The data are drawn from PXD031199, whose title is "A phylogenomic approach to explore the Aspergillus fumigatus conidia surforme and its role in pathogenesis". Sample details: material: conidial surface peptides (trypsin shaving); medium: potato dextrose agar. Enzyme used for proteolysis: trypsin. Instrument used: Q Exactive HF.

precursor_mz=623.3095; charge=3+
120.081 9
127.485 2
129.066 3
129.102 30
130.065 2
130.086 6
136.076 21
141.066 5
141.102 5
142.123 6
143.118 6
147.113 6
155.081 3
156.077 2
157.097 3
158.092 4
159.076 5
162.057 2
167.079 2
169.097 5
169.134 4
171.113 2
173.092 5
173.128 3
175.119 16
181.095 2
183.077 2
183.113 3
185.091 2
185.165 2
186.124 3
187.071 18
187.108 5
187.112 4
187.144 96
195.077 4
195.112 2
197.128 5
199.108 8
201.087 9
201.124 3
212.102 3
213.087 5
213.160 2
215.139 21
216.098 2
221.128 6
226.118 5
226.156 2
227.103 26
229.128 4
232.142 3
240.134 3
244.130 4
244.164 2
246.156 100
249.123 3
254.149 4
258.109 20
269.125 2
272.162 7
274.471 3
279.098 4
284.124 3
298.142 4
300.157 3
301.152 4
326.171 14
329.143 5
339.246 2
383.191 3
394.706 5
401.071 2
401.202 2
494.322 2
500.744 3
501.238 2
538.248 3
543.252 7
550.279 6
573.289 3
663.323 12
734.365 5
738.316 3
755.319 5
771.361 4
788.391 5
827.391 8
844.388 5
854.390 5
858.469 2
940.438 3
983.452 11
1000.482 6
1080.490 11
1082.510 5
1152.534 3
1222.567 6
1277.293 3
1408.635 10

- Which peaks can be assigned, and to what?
  y1 +R at 175.119, y2 +A at 246.156, y3(2+) +D at 181.095, y7 at 788.391, y7(2+) at 394.706, y9 +PD at 1000.482, y9(2+) at 500.744, y10(2+) +V at 550.279, y12(2+) +PE at 663.323, y14(2+) +AA at 734.365, y16(2+) +GE at 827.391, b2 +TL at 215.139, b3 +G at 272.162, b4 +E at 401.202, y1-NH3 at 158.092, y2-NH3 at 229.128, y9-NH3 at 983.452, y10-NH3 at 1082.510, b2-H2O at 197.128, b3-H2O at 254.149, b4-H2O at 383.191, a2 at 187.144, a3 at 244.164, internal-AP-CO at 141.102, internal-LG-CO at 143.118, internal-GE-CO at 159.076, internal-AP at 169.097, internal-LG at 171.113, internal-EA-CO at 173.092, internal-EA-H2O at 183.077, internal-PD-CO at 185.091, internal-GE at 187.071, internal-PE-CO at 199.108, internal-EA at 201.087, internal-PD at 213.087, internal-PE at 227.103, internal-AAP at 240.134, internal-GEA at 258.109, internal-PDA at 284.124, internal-APE at 298.142, internal-LGE at 300.157, internal-PEV at 326.171, internal-GEAA at 329.143, internal-PEVPD at 538.248

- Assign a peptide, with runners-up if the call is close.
  #1 TLGEAAPEVPDAERADAR [99%]

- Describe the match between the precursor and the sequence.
  The m/z should be 623.3097 in theory, so the error is -0.3 ppm.